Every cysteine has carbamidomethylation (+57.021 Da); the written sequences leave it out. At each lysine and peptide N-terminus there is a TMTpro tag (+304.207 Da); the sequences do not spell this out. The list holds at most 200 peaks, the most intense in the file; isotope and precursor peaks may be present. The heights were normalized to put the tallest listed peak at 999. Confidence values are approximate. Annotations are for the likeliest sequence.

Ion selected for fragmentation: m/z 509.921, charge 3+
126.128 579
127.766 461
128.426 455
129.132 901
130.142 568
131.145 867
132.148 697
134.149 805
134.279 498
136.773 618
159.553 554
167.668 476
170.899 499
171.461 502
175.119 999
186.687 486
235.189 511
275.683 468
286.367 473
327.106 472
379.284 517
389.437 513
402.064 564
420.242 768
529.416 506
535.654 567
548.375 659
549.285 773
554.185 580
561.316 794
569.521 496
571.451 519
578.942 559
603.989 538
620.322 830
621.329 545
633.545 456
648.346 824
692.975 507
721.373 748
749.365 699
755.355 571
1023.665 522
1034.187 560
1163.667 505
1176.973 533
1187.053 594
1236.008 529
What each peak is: 175.119 (y1 +R); 561.316 (y4 +SWL); 648.346 (y5 +S); 420.242 (b1 +D); 549.285 (b2 +E); 620.322 (b3 +A); 749.365 (b4 +E); 721.373 (a4); 126.128 (reporter); 129.132 (reporter); 130.142 (reporter); 131.145 (reporter); 132.148 (reporter); 134.149 (reporter); 621.329 (b3 M+1)
Interpretation: DEAEMSSWLR - secure
Mods: only the fixed ones | Elemental formula: C59[13C]7H103N15[15N]2O22S | Calculated monoisotopic mass: 1526.7360 Da | Share of listed intensity explained: 40% | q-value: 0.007 | Protein: Spectrin beta chain, non-erythrocytic 2 (Sptbn2, Q9QWN8) | Taxon: Rattus norvegicus | Precursor neutral mass: 1526.741 Da

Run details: The sample was sourced from Rattus norvegicus. Conditions of this sample: material: whole brain. Proteins were digested with trypsin. Measured on Orbitrap Fusion (HCD).